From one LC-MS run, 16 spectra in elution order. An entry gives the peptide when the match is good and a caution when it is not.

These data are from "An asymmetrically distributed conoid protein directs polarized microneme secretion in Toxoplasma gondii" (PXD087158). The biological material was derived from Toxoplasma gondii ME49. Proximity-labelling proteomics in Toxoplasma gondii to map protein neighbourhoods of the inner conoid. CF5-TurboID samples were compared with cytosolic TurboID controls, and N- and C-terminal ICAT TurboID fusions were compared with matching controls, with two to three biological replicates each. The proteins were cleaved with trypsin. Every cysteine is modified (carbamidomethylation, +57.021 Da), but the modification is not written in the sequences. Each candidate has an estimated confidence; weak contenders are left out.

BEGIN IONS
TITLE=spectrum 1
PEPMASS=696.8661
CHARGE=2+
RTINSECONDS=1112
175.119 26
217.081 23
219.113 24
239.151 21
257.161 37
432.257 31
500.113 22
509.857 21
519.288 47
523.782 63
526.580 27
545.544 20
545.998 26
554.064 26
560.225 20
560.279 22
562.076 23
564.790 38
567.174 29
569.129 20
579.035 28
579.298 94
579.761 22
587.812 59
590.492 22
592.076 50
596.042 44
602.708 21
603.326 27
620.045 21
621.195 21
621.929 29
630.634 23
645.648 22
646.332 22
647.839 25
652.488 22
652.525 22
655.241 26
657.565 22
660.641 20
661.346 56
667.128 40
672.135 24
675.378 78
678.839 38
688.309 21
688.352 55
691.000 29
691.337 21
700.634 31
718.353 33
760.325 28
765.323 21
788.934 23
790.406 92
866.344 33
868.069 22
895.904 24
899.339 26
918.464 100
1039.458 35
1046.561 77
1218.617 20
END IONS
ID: AFQKQDGVSSLGR, firm, 99%
Elemental formula: C59H97N19O20
Protein's organism: Toxoplasma gondii
Measured neutral mass: 1391.718 Da
Fragment matches:
ion	m/z
y1	175.119
y4	432.257
y5	519.288
y7	675.378
y8	790.406
y9	918.464
y10	1046.561
y10++	523.782
y11++	587.812
y12++	661.346
b2	219.113
b5	603.326
b6	718.353
b12	1218.617
y11-NH3++	579.298
precursor-NH3++	688.352
internal-QK	257.161

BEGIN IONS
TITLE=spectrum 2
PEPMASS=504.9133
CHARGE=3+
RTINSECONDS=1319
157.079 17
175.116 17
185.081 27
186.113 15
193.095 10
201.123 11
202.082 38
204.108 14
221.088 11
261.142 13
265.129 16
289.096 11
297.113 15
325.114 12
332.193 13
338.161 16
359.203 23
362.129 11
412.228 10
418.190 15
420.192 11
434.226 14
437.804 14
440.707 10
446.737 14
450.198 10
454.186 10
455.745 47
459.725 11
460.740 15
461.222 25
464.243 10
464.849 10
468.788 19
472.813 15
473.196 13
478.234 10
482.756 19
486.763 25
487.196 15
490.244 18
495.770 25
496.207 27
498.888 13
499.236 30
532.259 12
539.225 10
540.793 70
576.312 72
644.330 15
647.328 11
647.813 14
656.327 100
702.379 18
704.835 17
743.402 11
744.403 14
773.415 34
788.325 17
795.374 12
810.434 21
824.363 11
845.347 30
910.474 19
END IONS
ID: SNCAGLHALQEAGGK, firm, 99%
Elemental formula: C61H101N21O22S
Protein's organism: Toxoplasma gondii
Measured neutral mass: 1511.718 Da
Fragment matches:
ion	m/z
y4	332.193
y7	702.379
y8	773.415
y9	910.474
y9++	455.745
y11++	540.793
y12++	576.312
y13++	656.327
b2	202.082
y9-H2O++	446.737
y13-H2O++	647.328
y13-NH3++	647.813
y14-NH3++	704.835
precursor-NH3+++	499.236
internal-CAG	289.096

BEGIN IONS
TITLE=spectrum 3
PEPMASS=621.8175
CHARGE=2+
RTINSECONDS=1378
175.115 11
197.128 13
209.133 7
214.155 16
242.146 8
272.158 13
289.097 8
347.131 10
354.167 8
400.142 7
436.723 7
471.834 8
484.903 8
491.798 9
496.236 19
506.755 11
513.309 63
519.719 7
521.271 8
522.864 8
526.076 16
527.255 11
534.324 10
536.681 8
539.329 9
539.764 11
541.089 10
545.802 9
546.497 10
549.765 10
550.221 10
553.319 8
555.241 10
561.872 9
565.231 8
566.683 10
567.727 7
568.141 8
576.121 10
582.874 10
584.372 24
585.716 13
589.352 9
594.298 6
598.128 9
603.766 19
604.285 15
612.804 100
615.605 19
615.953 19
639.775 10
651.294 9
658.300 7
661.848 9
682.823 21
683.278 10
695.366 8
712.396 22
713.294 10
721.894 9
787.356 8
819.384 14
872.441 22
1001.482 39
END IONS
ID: QLECQAPLQR, good, 90%
Elemental formula: C51H87N17O17S
Protein's organism: Toxoplasma gondii
Measured neutral mass: 1241.620 Da
Fragment matches:
ion	m/z
y1	175.115
y4	513.309
y6	712.396
y7	872.441
y7++	436.723
y8	1001.482
b2	242.146
y6-NH3	695.366
b3-NH3	354.167
b6-NH3	713.294
a2	214.155
precursor-H2O++	612.804

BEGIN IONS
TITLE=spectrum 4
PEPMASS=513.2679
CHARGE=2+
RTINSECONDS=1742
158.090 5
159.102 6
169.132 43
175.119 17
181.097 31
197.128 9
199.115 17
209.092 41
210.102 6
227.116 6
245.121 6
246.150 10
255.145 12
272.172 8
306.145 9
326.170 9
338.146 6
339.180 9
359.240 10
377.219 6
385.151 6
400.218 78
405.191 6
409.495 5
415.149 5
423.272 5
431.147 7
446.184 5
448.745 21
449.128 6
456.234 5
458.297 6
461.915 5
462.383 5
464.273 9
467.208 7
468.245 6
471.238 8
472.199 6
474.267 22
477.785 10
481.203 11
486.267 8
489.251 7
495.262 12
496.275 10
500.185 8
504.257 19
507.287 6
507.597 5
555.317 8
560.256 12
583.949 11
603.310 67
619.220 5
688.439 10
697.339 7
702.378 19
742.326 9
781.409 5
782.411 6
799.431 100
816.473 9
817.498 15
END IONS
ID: EPPVEDLAR, firm, 99%
Elemental formula: C44H72N12O16
Protein's organism: Toxoplasma gondii
Measured neutral mass: 1024.521 Da
Fragment matches:
ion	m/z
y1	175.119
y3	359.240
y4	474.267
y5	603.310
y6	702.378
y7	799.431
y7++	400.218
y8++	448.745
y7-NH3	782.411
b2-H2O	209.092
b3-H2O	306.145
precursor-H2O++	504.257
internal-PV-CO	169.132
internal-PV	197.128
internal-PVE	326.170

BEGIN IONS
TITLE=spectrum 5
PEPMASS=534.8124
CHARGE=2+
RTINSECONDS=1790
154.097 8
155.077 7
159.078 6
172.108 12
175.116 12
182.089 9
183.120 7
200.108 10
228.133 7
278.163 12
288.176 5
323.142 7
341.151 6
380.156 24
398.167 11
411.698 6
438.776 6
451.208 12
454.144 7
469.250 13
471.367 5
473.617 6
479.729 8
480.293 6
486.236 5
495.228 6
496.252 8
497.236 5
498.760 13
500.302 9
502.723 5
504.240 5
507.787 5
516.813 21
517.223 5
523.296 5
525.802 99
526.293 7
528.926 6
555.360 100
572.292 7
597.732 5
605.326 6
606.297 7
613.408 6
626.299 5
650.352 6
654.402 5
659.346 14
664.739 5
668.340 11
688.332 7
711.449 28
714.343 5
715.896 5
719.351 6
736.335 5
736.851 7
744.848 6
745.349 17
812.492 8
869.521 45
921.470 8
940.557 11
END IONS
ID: QAGTGVPLAVR, firm, 99%
Elemental formula: C46H81N15O14
Protein's organism: Toxoplasma gondii
Measured neutral mass: 1067.610 Da
Fragment matches:
ion	m/z
y1	175.116
y5	555.360
y7	711.449
y8	812.492
y9	869.521
y10	940.557
b2-H2O	182.089
b4-NH3	341.151
b5-NH3	398.167
b6-H2O	496.252
b6-NH3	497.236
a2	172.108
precursor-H2O++	525.802
precursor-NH3++	526.293

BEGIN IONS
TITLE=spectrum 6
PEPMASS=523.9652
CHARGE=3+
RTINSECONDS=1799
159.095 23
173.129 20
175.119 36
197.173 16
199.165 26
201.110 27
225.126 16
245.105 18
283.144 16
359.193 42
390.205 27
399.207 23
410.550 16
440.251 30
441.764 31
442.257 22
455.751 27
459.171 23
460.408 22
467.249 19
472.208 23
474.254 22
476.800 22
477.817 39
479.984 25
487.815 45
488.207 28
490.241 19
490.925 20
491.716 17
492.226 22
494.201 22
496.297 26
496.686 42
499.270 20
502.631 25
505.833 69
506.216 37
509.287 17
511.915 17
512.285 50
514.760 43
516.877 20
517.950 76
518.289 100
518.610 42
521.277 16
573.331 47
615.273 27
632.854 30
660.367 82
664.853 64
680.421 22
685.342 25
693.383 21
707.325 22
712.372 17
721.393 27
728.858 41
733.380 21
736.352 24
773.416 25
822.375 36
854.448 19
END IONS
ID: KLTM[+15.9949]LLGHSTLPSR, good, 90%
Elemental formula: C68H120N20O20S
Protein's organism: Toxoplasma gondii
Measured neutral mass: 1568.874 Da
Fragment matches:
ion	m/z
y1	175.119
y5	573.331
y6	660.367
y8	854.448
y12++	664.853
y13++	721.393
y12-CH4SO++	632.854
precursor-CH4SO+++	502.631
precursor-NH3+++	518.289

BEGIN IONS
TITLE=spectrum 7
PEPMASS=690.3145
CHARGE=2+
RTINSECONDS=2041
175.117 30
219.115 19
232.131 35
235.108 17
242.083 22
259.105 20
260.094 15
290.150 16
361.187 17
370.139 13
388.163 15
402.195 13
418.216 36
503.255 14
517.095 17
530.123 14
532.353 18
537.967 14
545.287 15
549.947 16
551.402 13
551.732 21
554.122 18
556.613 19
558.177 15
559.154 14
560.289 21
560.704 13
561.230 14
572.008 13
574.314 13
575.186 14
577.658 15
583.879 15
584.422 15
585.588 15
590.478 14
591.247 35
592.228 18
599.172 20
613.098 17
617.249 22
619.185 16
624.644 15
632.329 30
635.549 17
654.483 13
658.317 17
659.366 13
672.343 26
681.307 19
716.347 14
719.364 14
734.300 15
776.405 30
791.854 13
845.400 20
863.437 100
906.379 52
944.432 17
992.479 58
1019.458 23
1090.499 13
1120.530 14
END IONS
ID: DGSQESGSTLWGR, firm, 99%
Elemental formula: C56H86N18O23
Protein's organism: Toxoplasma gondii
Measured neutral mass: 1378.614 Da
Fragment matches:
ion	m/z
y1	175.117
y3	418.216
y7	776.405
y8	863.437
y9	992.479
y10	1120.530
b4-H2O	370.139
precursor-H2O++	681.307

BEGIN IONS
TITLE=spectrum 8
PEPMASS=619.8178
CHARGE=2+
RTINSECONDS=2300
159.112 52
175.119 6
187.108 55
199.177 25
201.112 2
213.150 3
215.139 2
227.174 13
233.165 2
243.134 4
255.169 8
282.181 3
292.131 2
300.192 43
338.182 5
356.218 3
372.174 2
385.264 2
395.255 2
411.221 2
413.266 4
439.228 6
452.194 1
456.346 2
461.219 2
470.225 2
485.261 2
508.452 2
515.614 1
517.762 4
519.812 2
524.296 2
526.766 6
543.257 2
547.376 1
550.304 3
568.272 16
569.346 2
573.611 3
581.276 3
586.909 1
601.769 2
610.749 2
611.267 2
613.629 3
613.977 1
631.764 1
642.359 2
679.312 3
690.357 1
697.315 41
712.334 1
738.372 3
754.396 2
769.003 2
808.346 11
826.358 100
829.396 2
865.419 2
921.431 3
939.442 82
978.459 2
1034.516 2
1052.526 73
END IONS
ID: SVLLEEETYR, firm, 99%
Elemental formula: C54H87N13O20
Protein's organism: Toxoplasma gondii
Measured neutral mass: 1237.621 Da
Fragment matches:
ion	m/z
y1	175.119
y2	338.182
y3	439.228
y4	568.272
y5	697.315
y6	826.358
y7	939.442
y7++	470.225
y8	1052.526
y8++	526.766
b2	187.108
b3	300.192
y6-H2O	808.346
y7-H2O	921.431
y7-H2O++	461.219
y8-H2O	1034.516
y8-H2O++	517.762
b3-H2O	282.181
a2	159.112
internal-LE-CO	215.139
internal-LL	227.174
internal-LE	243.134
internal-LLE	356.218
internal-LEE	372.174
internal-LLEE	485.261

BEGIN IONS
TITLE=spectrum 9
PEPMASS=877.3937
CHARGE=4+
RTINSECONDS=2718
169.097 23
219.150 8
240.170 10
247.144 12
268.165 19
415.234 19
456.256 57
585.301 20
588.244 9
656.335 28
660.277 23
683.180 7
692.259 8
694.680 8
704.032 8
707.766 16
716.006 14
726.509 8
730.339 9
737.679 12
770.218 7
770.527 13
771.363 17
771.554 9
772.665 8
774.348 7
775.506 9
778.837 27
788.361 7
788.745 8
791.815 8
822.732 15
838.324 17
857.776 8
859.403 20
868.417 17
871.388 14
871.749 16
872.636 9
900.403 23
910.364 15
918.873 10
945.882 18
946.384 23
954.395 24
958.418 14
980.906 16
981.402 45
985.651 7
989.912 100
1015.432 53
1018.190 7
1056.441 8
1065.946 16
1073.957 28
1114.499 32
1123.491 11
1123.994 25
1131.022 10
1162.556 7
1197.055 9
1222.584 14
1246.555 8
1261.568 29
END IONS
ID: QGTGYM[+15.9949]VGHHTMSSTMGGAAPAVFVDEDAEPSPR, tentative, 40% or QGTGYMVGHHTM[+15.9949]SSTMGGAAPAVFVDEDAEPSPR, speculative, 25% or QGTGYMVGHHTMSSTM[+15.9949]GGAAPAVFVDEDAEPSPR, speculative, 25%
Protein's organism: Toxoplasma gondii
Measured neutral mass: 3505.546 Da
Fragment matches, assuming the first:
ion	m/z
y4	456.256
y5	585.301
y6	656.335
y7	771.363
y8	900.403
y9	1015.432
y10	1114.499
y11	1261.568
b18++	918.873
b19++	954.395
b20++	989.912
b20+++	660.277
b22++	1073.957
b23++	1123.491
b25++	1246.555
b18-NH3++	910.364
b19-NH3++	945.882
b20-H2O++	980.906
b20-NH3++	981.402
internal-AP	169.097
internal-VF-CO	219.150
internal-VF	247.144
internal-PAV	268.165
internal-PAVF	415.234
b19-NH3++ isotope	946.384
b23++ isotope	1123.994

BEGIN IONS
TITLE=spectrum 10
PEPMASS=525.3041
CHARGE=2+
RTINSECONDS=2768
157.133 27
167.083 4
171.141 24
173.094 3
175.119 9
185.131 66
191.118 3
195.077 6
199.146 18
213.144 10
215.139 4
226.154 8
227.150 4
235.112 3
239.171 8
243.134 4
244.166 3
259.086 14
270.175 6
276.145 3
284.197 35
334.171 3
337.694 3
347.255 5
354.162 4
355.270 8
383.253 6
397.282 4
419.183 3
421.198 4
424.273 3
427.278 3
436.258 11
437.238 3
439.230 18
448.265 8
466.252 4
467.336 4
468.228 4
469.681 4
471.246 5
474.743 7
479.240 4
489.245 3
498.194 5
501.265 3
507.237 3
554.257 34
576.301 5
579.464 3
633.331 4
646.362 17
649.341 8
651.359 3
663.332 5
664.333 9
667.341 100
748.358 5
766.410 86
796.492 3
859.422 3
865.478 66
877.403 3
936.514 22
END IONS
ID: LAVVLDYTR, firm, 99%
Elemental formula: C48H80N12O14
Protein's organism: Toxoplasma gondii
Measured neutral mass: 1048.594 Da
Fragment matches:
ion	m/z
y1	175.119
y3	439.230
y4	554.257
y5	667.341
y5++	334.171
y6	766.410
y7	865.478
y8	936.514
b2	185.131
b3	284.197
a2	157.133
internal-VV	199.146

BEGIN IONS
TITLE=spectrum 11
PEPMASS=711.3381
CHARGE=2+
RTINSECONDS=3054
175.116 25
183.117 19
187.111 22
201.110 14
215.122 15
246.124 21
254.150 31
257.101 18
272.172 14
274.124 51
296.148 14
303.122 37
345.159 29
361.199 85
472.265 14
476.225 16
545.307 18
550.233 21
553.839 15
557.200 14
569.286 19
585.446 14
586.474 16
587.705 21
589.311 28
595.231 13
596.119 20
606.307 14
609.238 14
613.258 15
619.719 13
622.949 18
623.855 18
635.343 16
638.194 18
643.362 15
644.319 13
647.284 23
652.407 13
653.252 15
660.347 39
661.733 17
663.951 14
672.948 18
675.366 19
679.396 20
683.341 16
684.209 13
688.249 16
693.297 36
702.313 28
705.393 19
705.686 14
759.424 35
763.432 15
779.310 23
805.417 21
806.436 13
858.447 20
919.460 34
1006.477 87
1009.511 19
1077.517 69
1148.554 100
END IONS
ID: LCAASCVAIDWR, firm, 99%
Elemental formula: C60H96N18O18S2
Protein's organism: Toxoplasma gondii
Measured neutral mass: 1420.662 Da
Fragment matches:
ion	m/z
y1	175.116
y2	361.199
y3	476.225
y4	589.311
y5	660.347
y6	759.424
y7	919.460
y8	1006.477
y9	1077.517
y10	1148.554
b2	274.124
b3	345.159
a2	246.124

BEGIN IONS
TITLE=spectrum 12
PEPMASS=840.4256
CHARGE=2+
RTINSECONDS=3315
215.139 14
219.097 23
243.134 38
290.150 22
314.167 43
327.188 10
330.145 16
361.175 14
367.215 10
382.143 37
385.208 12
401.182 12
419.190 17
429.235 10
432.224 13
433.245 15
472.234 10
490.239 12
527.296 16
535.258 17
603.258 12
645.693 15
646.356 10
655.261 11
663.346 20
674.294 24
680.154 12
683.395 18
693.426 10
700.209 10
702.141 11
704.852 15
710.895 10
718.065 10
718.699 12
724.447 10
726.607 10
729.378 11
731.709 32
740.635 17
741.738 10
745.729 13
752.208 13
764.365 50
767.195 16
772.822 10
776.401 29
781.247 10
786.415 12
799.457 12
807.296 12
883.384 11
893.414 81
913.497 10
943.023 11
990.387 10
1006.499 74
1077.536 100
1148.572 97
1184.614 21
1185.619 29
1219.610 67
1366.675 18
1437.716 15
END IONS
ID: LEAFAAAIETQQTMR, firm, 99%
Elemental formula: C72H118N20O24S
Protein's organism: Toxoplasma gondii
Measured neutral mass: 1678.837 Da
Fragment matches:
ion	m/z
y6	764.365
y7	893.414
y8	1006.499
y9	1077.536
y10	1148.572
y11	1219.610
y12	1366.675
y13	1437.716
b2	243.134
b3	314.167
a2	215.139
internal-AFA	290.150
internal-AAIE	385.208
internal-EAFA	419.190

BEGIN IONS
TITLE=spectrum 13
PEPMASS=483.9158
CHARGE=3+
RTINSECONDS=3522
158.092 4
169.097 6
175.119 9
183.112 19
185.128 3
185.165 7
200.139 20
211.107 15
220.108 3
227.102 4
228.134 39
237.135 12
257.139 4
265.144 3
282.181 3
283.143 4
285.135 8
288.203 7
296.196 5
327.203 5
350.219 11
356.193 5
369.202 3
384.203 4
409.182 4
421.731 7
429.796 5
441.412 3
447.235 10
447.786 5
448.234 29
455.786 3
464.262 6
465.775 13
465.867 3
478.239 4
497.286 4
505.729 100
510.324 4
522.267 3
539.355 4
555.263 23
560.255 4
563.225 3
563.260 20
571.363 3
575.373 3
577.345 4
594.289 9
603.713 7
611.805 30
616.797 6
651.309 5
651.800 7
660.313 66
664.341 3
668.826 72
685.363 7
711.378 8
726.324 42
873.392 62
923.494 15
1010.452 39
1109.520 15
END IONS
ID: LNLVHFYDCLR, firm, 99%
Elemental formula: C66H100N18O17S
Protein's organism: Toxoplasma gondii
Measured neutral mass: 1448.726 Da
Fragment matches:
ion	m/z
y1	175.119
y2	288.203
y3	448.234
y4	563.260
y5	726.324
y6	873.392
y7	1010.452
y7++	505.729
y8	1109.520
y8++	555.263
y9++	611.805
y10++	668.826
b2	228.134
b5	577.345
y1-NH3	158.092
y10-NH3++	660.313
b2-NH3	211.107
a2	200.139
precursor-NH3+++	478.239
internal-VH	237.135
internal-HF-CO	257.139
internal-HF	285.135
internal-NLV	327.203
internal-LVH	350.219
internal-VHF	384.203
internal-NLVH	464.262
internal-LVHF	497.286
internal-HFYD	563.225

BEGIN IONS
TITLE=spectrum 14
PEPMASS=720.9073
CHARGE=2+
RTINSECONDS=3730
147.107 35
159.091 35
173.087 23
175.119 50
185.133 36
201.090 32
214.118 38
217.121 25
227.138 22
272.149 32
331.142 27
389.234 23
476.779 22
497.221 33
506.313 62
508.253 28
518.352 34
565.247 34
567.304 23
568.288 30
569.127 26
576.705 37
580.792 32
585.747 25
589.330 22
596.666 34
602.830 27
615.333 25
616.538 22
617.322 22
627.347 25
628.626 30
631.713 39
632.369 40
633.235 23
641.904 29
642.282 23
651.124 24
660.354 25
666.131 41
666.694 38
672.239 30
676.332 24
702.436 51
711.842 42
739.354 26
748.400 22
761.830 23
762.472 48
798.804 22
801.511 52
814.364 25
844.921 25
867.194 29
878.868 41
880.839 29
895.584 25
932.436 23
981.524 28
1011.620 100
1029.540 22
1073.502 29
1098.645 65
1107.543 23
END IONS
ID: AAAESPIVLAETLR, good, 90%
Elemental formula: C63H109N17O21
Protein's organism: Toxoplasma gondii
Measured neutral mass: 1439.800 Da
Fragment matches:
ion	m/z
y1	175.119
y5	589.330
y9	1011.620
y9++	506.313
y10	1098.645
b3	214.118

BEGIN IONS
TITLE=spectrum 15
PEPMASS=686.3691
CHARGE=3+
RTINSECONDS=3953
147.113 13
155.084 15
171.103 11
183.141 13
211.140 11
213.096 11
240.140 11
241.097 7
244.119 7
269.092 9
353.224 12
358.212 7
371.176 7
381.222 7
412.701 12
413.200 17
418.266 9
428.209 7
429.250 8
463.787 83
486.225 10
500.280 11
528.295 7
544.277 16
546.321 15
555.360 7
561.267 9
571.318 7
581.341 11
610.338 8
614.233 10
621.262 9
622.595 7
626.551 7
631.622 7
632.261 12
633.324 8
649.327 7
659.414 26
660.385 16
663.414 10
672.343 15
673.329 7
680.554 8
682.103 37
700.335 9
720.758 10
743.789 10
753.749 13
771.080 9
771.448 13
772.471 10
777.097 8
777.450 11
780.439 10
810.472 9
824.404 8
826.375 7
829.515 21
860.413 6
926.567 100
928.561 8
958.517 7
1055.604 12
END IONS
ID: AAPLFADQSTEPGLLQTGIK, firm, 99%
Elemental formula: C92H149N23O30
Protein's organism: Toxoplasma gondii
Measured neutral mass: 2056.085 Da
Fragment matches:
ion	m/z
y1	147.113
y4	418.266
y5	546.321
y6	659.414
y8	829.515
y9	926.567
y9++	463.787
y10	1055.604
b4	353.224
b5	500.280
b6	571.318
internal-PLF	358.212
internal-APLF	429.250
internal-PLFAD	544.277

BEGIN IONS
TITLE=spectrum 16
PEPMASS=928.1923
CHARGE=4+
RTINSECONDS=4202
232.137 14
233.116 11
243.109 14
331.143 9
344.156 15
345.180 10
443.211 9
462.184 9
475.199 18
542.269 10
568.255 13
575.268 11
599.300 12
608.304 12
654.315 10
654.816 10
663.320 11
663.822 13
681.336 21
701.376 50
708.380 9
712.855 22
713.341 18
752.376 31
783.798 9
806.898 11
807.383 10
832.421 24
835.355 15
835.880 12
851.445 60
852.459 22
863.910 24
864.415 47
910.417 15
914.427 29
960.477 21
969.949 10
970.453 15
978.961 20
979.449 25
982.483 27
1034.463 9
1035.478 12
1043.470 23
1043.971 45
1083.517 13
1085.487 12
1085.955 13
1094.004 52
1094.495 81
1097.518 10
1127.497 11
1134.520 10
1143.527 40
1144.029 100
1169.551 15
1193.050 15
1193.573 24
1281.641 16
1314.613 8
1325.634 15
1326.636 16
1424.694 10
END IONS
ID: AMLHDIAVMTGGQVVTEETGGSLEDAHQMPQMLGR, firm, 99%
Elemental formula: C154H253N45O53S4
Protein's organism: Toxoplasma gondii
Measured neutral mass: 3708.740 Da
Fragment matches:
ion	m/z
y2	232.137
y6	701.376
y7	832.421
y8	960.477
y9	1097.518
y16++	863.910
y17++	914.427
y18++	978.961
y19++	1043.470
y20++	1094.004
y21++	1143.527
y22++	1193.050
b5	568.255
b6	681.336
b7	752.376
b8	851.445
b9	982.483
b10	1083.517
b10++	542.269
b12++	599.300
b13	1325.634
b13++	663.320
b14	1424.694
b14++	712.855
y18-H2O++	969.949
y19-H2O++	1034.463
y20-NH3++	1085.487
y21-H2O++	1134.520
b13-H2O++	654.315
b13-NH3++	654.816
internal-GGQ	243.109
internal-TGGQ	344.156
b13++ isotope	663.822
y16++ isotope	864.415
y18-H2O++ isotope	970.453
y19++ isotope	1043.971
y21++ isotope	1144.029
b13 isotope	1326.636
Probable co-eluting peptide: AVCMISNSTAIAEVFSR, 2+, precursor 928.46. Ions: b3 331.143, b4 462.184, b5 575.268, y12 1281.641